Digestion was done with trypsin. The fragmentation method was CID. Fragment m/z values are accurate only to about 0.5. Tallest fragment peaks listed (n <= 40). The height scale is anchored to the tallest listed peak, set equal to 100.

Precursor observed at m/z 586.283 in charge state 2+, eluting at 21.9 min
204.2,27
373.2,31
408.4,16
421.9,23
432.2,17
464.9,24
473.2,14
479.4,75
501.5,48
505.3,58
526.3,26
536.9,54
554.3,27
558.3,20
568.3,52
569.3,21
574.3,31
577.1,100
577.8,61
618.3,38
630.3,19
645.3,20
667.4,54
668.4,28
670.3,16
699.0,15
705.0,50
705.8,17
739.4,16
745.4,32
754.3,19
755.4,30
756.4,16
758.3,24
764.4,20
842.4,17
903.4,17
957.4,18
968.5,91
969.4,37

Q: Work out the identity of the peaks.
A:
m/z 577.1: prec-H2O²⁺
m/z 968.5: b9
m/z 479.4: y9²⁺
m/z 505.3: y5
m/z 667.4: b6
m/z 536.9: y10²⁺
m/z 618.3: y6
m/z 969.4: b9 13C
m/z 755.4: y7
m/z 668.4: b6 13C
m/z 554.3: b5
m/z 204.2: y2
m/z 526.3: a5
m/z 421.9: y8²⁺
m/z 754.3: b7
m/z 957.4: y9
m/z 842.4: y8
m/z 756.4: y7 13C

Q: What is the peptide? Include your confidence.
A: VDDSHISVDGK (prob. 99%)

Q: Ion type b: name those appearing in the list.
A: b5, b6, b7 and b9.

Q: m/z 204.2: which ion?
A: The ion y2 accounts for m/z 204.2: the last 2 residues (GK), charge 1+.

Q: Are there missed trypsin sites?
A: Missed cleavages: none.